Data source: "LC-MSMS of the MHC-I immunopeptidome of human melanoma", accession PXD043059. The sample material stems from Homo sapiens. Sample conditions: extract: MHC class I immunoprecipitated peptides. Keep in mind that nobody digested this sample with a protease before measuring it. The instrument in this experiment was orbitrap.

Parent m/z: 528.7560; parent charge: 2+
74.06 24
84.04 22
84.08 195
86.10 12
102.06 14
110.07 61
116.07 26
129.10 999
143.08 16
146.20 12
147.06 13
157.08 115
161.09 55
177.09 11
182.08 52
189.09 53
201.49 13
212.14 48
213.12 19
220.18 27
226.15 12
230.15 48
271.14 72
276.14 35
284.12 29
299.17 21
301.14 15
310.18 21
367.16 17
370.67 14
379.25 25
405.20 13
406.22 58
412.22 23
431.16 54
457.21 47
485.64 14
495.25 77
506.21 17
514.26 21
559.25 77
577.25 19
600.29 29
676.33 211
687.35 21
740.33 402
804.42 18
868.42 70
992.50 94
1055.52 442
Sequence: STKPADM(+15.99)KY
Probability correct: 99%
Calculated mass: 1055.4957 Da | Precursor mass error: +1.6 ppm | Intensity explained: 36% | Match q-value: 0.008 | Source protein: Intraflagellar transport protein 172 homolog (IFT172, Q9UG01) | Taxon: Homo sapiens
Peak assignments: 740.33 y6; 676.33 y6-CH4SO; 84.08 Imm-K-NH3; 559.25 internal-PADM(+15.99)K; 868.42 y7; 161.09 a2; 431.16 internal-PADM(+15.99); 189.09 b2; 182.08 y1; 457.21 y3; 284.12 internal-PAD; 600.29 b6; 74.06 Imm-T; 412.22 internal-KPAD; 299.17 b3-H2O; 310.18 y2; 370.67 y6++